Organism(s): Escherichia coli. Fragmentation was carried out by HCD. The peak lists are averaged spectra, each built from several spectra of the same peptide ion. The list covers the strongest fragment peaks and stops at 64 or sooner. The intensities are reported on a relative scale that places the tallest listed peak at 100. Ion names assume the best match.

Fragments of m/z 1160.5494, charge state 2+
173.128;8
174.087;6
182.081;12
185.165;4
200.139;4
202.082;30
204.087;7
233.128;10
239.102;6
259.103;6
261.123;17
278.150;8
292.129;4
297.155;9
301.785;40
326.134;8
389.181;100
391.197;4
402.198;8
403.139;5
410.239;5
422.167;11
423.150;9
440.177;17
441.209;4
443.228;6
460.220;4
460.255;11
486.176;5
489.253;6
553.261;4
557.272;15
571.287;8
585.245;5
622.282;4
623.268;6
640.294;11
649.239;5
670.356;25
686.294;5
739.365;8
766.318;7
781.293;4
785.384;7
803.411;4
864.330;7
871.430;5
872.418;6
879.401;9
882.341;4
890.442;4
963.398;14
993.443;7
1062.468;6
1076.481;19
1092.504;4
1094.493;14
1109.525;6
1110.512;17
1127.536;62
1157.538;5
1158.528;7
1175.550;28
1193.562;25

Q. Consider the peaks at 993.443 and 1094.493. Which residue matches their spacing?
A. Between the peaks lies a gap of 101.050, matching threonine (T), for which the residue mass is 101.048.

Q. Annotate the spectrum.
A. 182.081: y(1) +Y, 239.102: y(2) +G, 326.134: y(3) +S, 440.177: y(4) +N, 553.261: y(5) +L, 640.294: y(6) +S, 739.365: y(7) +V, 1127.536: y(10) +PYQ, 879.401: b(9), 993.443: b(10) +N, 1094.493: b(11) +T, 1193.562: b(12) +V, 422.167: y(4)-H2O, 423.150: y(4)-NH3, 622.282: y(6)-H2O, 623.268: y(6)-NH3, 1109.525: y(10)-H2O, 1110.512: y(10)-NH3, 1076.481: b(11)-H2O, 1175.550: b(12)-H2O, 185.165: a(2), 259.103: int NSG, 389.181: int PYQ, 391.197: int YQV, 402.198: int SLNS, 403.139: int C[Carbamidomethyl]GAN

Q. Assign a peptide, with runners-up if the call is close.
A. IVGGYTC[Carbamidomethyl]GANTVPYQVSLNSGY
How sure: 99%

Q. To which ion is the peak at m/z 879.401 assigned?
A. m/z 879.401, ion b(9), the first 9 residues (IVGGYTCGA), charge 1+.

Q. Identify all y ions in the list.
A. y1, y2, y3, y4, y5, y6, y7 and y10.

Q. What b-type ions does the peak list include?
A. b9, b10, b11 and b12.